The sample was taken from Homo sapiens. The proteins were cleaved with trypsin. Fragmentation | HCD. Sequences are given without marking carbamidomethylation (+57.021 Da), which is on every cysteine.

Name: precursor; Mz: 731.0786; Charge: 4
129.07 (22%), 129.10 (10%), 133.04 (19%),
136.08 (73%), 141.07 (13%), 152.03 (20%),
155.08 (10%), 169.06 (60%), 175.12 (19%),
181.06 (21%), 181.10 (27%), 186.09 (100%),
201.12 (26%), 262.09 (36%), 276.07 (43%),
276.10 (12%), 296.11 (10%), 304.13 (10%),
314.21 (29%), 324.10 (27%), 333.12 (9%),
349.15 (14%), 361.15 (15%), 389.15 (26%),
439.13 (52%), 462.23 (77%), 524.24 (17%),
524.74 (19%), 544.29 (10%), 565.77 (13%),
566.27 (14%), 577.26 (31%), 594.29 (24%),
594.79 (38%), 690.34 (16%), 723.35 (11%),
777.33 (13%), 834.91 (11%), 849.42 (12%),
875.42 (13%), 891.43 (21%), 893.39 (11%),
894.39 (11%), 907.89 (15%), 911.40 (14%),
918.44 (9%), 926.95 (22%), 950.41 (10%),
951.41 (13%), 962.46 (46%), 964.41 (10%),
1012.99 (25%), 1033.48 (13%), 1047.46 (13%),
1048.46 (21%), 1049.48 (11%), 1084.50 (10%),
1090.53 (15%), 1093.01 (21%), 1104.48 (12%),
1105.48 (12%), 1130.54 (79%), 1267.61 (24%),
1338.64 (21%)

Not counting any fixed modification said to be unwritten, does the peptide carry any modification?
No, nothing to report.

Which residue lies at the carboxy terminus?
The residue is arginine (R).

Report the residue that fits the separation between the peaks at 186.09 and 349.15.
The peaks are 163.06 apart, matching tyrosine (Y) with residue mass 163.06.

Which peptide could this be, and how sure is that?
GQYCDICTAANSNKAHPASNAIDGTER, probability 99%

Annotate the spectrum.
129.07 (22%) n/a, 129.10 (10%) n/a, 133.04 (19%) C(cam) immonium,
136.08 (73%) Y immonium, 141.07 (13%) n/a, 152.03 (20%) n/a,
155.08 (10%) n/a, 169.06 (60%) b2-NH3, 175.12 (19%) y1,
181.06 (21%) n/a, 181.10 (27%) n/a, 186.09 (100%) b2,
201.12 (26%) n/a, 262.09 (36%) int. CT, 276.07 (43%) int. CD,
276.10 (12%) n/a, 296.11 (10%) int. YC-CO, 304.13 (10%) n/a,
314.21 (29%) n/a, 324.10 (27%) int. YC, 333.12 (9%) int. CTA,
349.15 (14%) b3, 361.15 (15%) n/a, 389.15 (26%) int. CDI,
439.13 (52%) int. YCD, 462.23 (77%) y4, 524.24 (17%) n/a,
524.74 (19%) n/a, 544.29 (10%) n/a, 565.77 (13%) y11(2+),
566.27 (14%) y11(2+)+i, 577.26 (31%) y5, 594.29 (24%) n/a,
594.79 (38%) n/a, 690.34 (16%) y6, 723.35 (11%) n/a,
777.33 (13%) n/a, 834.91 (11%) n/a, 849.42 (12%) n/a,
875.42 (13%) y8, 891.43 (21%) y17(2+), 893.39 (11%) n/a,
894.39 (11%) n/a, 907.89 (15%) n/a, 911.40 (14%) n/a,
918.44 (9%) y18-NH3(2+), 926.95 (22%) y18(2+), 950.41 (10%) n/a,
951.41 (13%) n/a, 962.46 (46%) y9, 964.41 (10%) n/a,
1012.99 (25%) y20(2+), 1033.48 (13%) y10, 1047.46 (13%) n/a,
1048.46 (21%) n/a, 1049.48 (11%) n/a, 1084.50 (10%) y21-NH3(2+),
1090.53 (15%) n/a, 1093.01 (21%) y21(2+), 1104.48 (12%) n/a,
1105.48 (12%) n/a, 1130.54 (79%) y11, 1267.61 (24%) y12,
1338.64 (21%) y13